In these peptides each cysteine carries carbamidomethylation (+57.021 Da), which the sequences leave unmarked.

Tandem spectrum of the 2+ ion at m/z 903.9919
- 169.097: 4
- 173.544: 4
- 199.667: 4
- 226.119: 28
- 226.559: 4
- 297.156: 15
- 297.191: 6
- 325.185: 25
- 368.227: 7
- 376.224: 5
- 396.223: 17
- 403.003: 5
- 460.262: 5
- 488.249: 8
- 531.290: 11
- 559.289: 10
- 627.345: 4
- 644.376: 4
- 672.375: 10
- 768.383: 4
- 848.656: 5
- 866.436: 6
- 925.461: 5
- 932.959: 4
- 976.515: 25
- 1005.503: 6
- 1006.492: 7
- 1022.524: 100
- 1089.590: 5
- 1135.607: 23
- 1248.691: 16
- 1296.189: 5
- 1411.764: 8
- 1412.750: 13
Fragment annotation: 531.290 [y4]; 925.461 [y8]; 1022.524 [y9]; 1135.607 [y10]; 1248.691 [y11]; 1411.764 [y12]; 169.097 [b2]; 297.156 [b3]; 396.223 [b4]; 559.289 [b5]; 672.375 [b6]; 1005.503 [y9-17]; 368.227 [a4]; 644.376 [a6]; 226.119 [internal PQ]; 325.185 [internal PQV]; 376.224 [internal VYI]; 488.249 [internal PQVY]
Potential peptides:
- APQVYILPPPAEQLS[Formyl]R, 85%
Mods: formylation on S15; Mass error: +0.9 ppm; Backbone bonds with an ion: 8 of 15; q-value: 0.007; Neutral mass: 1805.969 Da; Order not shown by the fragments: A1-P2, P9-E12, Q13-R16

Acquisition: Sampled organism(s): Arabidopsis thaliana. Sample details: treatment: bait: anti-FLAG immunoprecipitation; extract: anti-FLAG immunoprecipitate. The digesting enzyme was trypsin. MS instrument: Q Exactive | fragmentation: HCD.